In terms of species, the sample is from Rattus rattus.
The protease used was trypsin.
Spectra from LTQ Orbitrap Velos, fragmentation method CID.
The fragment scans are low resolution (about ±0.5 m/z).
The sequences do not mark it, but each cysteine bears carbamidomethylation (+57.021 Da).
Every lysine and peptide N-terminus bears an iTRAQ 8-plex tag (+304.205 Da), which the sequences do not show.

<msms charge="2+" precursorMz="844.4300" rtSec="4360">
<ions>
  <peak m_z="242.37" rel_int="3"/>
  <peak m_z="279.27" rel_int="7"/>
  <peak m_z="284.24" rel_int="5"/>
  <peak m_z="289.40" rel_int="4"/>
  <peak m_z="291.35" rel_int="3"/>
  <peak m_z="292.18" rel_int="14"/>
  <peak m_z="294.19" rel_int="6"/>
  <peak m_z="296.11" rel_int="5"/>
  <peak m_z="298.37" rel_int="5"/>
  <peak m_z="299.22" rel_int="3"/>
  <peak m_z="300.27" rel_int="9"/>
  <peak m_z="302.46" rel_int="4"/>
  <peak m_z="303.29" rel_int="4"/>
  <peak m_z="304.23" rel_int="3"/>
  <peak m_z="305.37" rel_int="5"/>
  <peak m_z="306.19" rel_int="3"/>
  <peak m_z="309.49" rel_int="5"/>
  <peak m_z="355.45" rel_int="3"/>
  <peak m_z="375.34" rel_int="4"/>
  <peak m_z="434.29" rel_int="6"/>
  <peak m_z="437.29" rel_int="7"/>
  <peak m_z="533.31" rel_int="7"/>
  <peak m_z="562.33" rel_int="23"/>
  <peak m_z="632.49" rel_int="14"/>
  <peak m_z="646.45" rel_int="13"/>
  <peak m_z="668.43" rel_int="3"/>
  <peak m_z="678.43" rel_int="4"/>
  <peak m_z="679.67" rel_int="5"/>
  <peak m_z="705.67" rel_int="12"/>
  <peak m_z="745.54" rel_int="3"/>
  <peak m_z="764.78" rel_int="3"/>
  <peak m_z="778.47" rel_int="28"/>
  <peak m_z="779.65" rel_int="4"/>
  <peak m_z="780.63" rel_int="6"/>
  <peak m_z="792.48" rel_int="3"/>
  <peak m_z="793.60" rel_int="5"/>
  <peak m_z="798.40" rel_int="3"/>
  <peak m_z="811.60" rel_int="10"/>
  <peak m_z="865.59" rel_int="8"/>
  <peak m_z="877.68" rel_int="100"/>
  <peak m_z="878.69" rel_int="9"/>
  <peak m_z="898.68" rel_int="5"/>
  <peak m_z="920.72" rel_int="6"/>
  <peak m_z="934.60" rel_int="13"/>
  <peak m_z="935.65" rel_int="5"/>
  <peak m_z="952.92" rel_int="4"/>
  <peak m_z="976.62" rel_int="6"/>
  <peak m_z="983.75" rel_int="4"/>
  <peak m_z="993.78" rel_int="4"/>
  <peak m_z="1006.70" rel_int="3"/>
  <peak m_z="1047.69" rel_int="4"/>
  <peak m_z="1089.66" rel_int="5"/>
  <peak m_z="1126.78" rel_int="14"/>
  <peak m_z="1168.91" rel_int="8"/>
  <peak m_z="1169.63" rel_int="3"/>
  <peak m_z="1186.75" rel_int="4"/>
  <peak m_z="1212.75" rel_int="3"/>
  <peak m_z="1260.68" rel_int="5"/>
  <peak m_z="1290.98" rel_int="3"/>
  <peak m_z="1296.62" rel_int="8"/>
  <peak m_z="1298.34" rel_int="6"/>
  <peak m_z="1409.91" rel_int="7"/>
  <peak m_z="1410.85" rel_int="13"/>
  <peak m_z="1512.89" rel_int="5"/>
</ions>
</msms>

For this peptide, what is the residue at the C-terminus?
Residue: phenylalanine (F).

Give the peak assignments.
| m/z | ion |
|---|---|
| 279.27 | y_2 |
| 811.60 | y_8 |
| 1126.78 | y_11 |
| 434.29 | b_1 |
| 562.33 | b_2 |
| 778.47 | b_4 |
| 877.68 | b_5 |
| 934.60 | b_6 |
| 1296.62 | b_10 |
| 1409.91 | b_11 |
| 793.60 | y_8-H2O |
| 632.49 | b_3-NH3 |
| 779.65 | b_4 iso1 |
| 878.69 | b_5 iso1 |
| 935.65 | b_6 iso1 |

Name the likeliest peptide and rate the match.
EQSEVGSM(ox)GALLF 99%